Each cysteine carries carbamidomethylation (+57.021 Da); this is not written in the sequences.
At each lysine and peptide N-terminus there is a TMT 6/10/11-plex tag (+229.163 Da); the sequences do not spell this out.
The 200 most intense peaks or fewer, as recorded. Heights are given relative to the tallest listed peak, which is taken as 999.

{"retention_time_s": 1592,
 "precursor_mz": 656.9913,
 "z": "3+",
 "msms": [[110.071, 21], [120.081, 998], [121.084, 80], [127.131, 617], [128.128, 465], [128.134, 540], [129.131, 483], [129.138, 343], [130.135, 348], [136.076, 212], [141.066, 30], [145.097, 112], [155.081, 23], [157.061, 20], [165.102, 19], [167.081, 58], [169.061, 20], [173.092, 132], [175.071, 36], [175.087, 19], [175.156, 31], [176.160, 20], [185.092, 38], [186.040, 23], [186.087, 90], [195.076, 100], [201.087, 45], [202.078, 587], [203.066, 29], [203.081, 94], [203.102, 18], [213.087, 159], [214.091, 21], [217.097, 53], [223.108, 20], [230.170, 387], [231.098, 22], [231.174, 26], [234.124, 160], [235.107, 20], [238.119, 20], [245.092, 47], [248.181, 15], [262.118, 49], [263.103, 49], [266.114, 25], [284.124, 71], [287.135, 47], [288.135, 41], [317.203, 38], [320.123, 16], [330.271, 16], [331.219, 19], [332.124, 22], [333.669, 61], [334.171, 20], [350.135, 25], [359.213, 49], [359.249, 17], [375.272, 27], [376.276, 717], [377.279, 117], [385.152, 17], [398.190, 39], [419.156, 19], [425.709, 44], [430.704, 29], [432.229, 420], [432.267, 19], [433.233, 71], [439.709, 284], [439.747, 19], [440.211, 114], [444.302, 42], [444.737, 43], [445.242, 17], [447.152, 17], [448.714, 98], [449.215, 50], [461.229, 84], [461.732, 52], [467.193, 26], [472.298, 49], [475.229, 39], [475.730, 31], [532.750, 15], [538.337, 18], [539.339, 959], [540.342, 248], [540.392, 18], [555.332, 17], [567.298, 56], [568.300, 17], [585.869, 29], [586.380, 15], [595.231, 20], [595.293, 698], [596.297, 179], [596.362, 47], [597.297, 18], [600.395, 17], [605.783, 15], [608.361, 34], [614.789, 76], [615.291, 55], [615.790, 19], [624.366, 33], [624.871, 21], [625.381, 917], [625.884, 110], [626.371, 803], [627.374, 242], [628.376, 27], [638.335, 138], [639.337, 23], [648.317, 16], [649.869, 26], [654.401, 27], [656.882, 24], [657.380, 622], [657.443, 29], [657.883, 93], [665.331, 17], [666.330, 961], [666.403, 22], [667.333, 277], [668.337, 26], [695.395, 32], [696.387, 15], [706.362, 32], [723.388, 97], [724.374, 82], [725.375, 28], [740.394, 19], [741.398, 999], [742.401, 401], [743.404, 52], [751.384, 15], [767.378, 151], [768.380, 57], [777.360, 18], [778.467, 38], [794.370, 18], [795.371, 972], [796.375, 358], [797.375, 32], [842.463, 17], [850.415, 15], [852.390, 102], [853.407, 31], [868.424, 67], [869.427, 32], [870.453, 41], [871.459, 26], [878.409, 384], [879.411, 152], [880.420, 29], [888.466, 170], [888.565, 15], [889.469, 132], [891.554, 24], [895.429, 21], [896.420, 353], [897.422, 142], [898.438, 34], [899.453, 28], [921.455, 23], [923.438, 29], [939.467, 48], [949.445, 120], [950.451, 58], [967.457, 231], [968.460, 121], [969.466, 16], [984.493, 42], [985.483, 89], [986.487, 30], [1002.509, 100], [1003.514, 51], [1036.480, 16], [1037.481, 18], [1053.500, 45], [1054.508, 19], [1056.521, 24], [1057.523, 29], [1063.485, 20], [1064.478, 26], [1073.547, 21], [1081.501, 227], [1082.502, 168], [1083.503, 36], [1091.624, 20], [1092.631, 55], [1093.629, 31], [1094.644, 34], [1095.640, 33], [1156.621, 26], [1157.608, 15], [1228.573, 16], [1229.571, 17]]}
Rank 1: SDYAETANFN[Deamidated]SYK
Chance of being right: 0.99
Modified residues: deamidation on N10 | Theoretical neutral mass: 1967.9518 Da | Matched intensity: 76% | Cleavages seen: 12 of 12 | Neutral mass: 1967.952 Da | Order not fixed by the main ion series: none
Peaks accounted for:
ion	m/z
imm. F	120.081
imm. F M+1	121.084
reporter ion	127.131
reporter ion	128.128
reporter ion	128.134
reporter ion	129.131
reporter ion	129.138
reporter ion	130.135
imm. Y	136.076
internal TA-CO	145.097
internal TA-H2O	155.081
internal TA	173.092
internal N[Deamidated]S-CO	175.071
internal AN	186.087
internal AE	201.087
internal N[Deamidated]S	203.066
internal ET-CO	203.102
internal ET-H2O	213.087
internal ET-H2O M+1	214.091
whole tag	230.170
internal ET	231.098
whole tag M+1	231.174
internal NF-CO	234.124
internal YA	235.107
internal NF	262.118
internal FN[Deamidated]	263.103
internal TAN	287.135
b1	317.203
internal DYA	350.135
y1-NH3	359.249
y1	376.276
y1 M+1	377.279
b2	432.229
b2 M+1	433.233
y5++	444.737
y5++ M+1	445.242
y2	539.339
y2 M+1	540.342
a3	567.298
a3 M+1	568.300
b3	595.293
b3 M+1	596.297
b3 M+2	597.297
y3-H2O	608.361
y3	626.371
y3 M+1	627.374
y3 M+2	628.376
a4	638.335
a4 M+1	639.337
b4-H2O	648.317
b4	666.330
b4 M+1	667.333
b4 M+2	668.337
y4-H2O	723.388
y4-NH3	724.374
y4-NH3 M+1	725.375
y4	741.398
y4 M+1	742.401
y4 M+2	743.404
a5	767.378
a5 M+1	768.380
b5-H2O	777.360
b5	795.371
b5 M+1	796.375
b5 M+2	797.375
a6	868.424
a6 M+1	869.427
y5-H2O	870.453
y5-H2O M+1	871.459
b6-H2O	878.409
b6-H2O M+1	879.411
b6-H2O M+2	880.420
y5	888.466
y5 M+1	889.469
b6	896.420
b6 M+1	897.422
a7	939.467
b7-H2O	949.445
b7-H2O M+1	950.451
b7	967.457
b7 M+1	968.460
b7 M+2	969.466
y6-H2O	984.493
y6-NH3	985.483
y6-NH3 M+1	986.487
y6	1002.509
y6 M+1	1003.514
a8	1053.500
a8 M+1	1054.508
y7-NH3	1056.521
y7-NH3 M+1	1057.523
b8-H2O	1063.485
b8-NH3	1064.478
y7	1073.547
b8	1081.501
b8 M+1	1082.502
b8 M+2	1083.503
b9	1228.573
b9 M+1	1229.571

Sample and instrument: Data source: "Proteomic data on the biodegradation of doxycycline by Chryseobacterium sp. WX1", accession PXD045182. The sample was prepared from Chryseobacterium sp. P567. Recorded for this sample: strain: WX1; material: cells; time: 24 h; medium: doxycycline degradation medium. Digestion was done with trypsin. Recorded with HCD fragmentation (instrument: Orbitrap Exploris 480).